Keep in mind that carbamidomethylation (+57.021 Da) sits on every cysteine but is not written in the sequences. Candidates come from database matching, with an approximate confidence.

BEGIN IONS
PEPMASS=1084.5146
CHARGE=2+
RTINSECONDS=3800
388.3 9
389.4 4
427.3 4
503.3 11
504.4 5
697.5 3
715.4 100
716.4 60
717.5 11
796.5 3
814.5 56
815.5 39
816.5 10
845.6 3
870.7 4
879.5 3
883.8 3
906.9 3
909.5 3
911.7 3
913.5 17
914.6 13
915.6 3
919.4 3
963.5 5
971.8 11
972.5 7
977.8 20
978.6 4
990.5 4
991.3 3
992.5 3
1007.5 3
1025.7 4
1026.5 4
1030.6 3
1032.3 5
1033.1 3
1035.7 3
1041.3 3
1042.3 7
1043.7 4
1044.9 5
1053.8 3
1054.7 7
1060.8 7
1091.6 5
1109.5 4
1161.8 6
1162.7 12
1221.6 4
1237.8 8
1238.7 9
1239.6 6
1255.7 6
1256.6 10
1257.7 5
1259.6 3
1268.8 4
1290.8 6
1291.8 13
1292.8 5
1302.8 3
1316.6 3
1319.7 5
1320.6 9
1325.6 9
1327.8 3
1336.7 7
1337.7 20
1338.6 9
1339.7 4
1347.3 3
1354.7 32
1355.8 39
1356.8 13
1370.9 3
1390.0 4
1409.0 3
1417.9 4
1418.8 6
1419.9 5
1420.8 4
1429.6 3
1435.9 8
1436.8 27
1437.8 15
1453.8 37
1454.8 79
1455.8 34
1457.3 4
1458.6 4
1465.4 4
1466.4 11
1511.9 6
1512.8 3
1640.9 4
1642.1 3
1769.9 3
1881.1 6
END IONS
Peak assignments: 388.3 is y4; 503.3 is y5; 814.5 is y8; 913.5 is y9; 1161.8 is y11; 1290.8 is y12; 1453.8 is y13; 1007.5 is b9; 1255.7 is b11; 1354.7 is b12; 796.5 is y8-18; 990.5 is b9-17; 1091.6 is b10-17; 1238.7 is b11-17; 1336.7 is b12-18; 1337.7 is b12-17; 715.4 is y7 or b7; 1435.9 is b13-18 or y13-18; 1436.8 is b13-17 or y13-17; 504.4 is y5 M+1; 1239.6 is b11-17 M+1; 1338.6 is b12-17 M+1
Putative IDs:
- NLATEEGYETFVVPDDVGGR - 90%
Modified residues: none; Molecular formula: C94H142N24O35; Monoisotopic mass: 2167.0069 Da; Precursor mass error: +3.6 ppm; Cleavages seen: 7 of 19; Neutral mass: 2167.015 Da

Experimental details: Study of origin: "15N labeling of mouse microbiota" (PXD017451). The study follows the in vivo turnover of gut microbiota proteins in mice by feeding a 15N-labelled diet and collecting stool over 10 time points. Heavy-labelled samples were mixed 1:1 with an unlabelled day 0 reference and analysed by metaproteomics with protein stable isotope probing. The sample: organism: Mus musculus gut microbiota; material: stool; treatment: 15N-labelled diet; mixture: labelled sample plus unlabelled day 0 reference. Digested with trypsin. Setup: LTQ Orbitrap Elite, CID. Low-resolution MS/MS; allow 0.5 m/z on fragment masses.